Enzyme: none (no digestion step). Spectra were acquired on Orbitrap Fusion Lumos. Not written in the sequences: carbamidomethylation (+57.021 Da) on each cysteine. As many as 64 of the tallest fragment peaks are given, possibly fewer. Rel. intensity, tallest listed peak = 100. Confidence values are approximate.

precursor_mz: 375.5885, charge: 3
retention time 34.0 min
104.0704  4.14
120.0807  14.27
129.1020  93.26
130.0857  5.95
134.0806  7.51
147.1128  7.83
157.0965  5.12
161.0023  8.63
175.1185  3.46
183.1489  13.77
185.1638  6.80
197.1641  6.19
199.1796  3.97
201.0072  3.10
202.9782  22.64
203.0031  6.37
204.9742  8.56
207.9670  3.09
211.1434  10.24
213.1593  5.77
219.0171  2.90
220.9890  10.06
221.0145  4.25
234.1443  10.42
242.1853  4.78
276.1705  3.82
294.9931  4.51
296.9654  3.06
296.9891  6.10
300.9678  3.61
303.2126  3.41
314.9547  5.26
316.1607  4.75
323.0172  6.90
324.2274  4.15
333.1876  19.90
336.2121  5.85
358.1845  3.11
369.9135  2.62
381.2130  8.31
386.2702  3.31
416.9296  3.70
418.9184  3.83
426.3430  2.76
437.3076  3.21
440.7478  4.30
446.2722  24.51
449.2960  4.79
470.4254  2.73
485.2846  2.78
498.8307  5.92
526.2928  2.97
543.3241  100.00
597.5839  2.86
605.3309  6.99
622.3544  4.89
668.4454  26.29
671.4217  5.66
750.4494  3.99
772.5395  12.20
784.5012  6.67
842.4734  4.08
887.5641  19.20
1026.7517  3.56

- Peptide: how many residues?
  10 residues.

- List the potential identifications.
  {"KVLLKPLTGR": "99%"}

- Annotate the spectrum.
  175.1185 [y1], 333.1876 [y3], 446.2722 [y4], 543.3241 [y5], 671.4217 [y6], 336.2121 [y6^2], 784.5012 [y7], 449.2960 [y8^2], 498.8307 [y9^2], 316.1607 [y3-NH3], 526.2928 [y5-NH3], 211.1434 [b2-NH3], 324.2274 [b3-NH3], 437.3076 [b4-NH3], 369.9135 [precursor-NH3^3]